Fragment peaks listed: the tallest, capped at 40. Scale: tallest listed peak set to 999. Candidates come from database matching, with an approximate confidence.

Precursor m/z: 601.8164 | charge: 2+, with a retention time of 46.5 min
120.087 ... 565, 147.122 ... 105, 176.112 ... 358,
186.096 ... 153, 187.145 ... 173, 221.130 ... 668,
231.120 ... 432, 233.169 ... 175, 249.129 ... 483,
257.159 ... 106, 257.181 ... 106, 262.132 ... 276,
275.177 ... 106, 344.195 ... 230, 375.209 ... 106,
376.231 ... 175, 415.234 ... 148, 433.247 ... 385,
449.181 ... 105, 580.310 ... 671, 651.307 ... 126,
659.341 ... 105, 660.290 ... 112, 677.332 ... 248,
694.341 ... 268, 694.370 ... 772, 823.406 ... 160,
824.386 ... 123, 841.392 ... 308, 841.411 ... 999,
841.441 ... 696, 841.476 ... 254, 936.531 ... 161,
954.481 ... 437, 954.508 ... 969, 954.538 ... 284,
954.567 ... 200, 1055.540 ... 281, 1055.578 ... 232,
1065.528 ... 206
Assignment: FTIFNFGTQK
P(correct): 0.99
PTMs: none
Chemical formula: C58H83N13O15
Theoretical neutral mass: 1201.6132 Da
Precursor mass error: +4.2 ppm
Share of listed intensity explained: 54%
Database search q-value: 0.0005
Neutral mass: 1201.618 Da
Ion assignments:
a(2): 221.130
b(2)-H2O: 231.120
b(2): 249.129
y(2)-H2O: 257.159
y(2): 275.177
b(3)-H2O: 344.195
internal IFN: 375.209
y(3): 376.231
y(4)-H2O: 415.234
y(4): 433.247
y(5): 580.310
y(6)-NH3: 677.332
y(6): 694.341
y(7)-H2O: 823.406
y(7)-NH3: 824.386
y(7): 841.411
y(8)-H2O: 936.531
y(8): 954.508
y(9): 1055.540

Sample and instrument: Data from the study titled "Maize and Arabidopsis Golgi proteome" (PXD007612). The study's record names Arabidopsis thaliana and Zea mays. Digest: trypsin. Acquired on TripleTOF 5600.